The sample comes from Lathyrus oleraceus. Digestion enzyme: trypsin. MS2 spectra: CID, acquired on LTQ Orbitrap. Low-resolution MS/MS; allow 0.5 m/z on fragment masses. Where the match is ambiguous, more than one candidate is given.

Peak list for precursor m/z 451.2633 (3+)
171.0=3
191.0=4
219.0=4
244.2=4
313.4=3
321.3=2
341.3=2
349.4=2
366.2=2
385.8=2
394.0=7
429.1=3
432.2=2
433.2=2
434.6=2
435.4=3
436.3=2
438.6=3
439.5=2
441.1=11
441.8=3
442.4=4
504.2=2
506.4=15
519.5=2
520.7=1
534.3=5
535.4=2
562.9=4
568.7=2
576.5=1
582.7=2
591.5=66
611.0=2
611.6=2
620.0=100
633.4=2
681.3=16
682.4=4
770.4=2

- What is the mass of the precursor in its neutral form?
  1350.768 Da, i.e. (m/z − 1.00728) × 3.

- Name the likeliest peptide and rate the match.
  1) LGGLLQHEIFPK (prob. 99%)

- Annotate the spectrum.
  171.0 b2, 244.2 y2, 341.3 b4, 385.8 y6 2+, 441.1 y7-H2O 2+ or y7-NH3 2+, 506.4 y8 2+, 562.9 y9 2+, 591.5 y10 2+, 620.0 y11 2+, 633.4 y5, 770.4 y6

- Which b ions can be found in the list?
  b2 and b4.

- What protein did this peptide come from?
  Voltage-dependent anion-selective channel protein 2 (KIW84_025012, A0A9D4YH14, Pisum sativum), residues 269 to 280.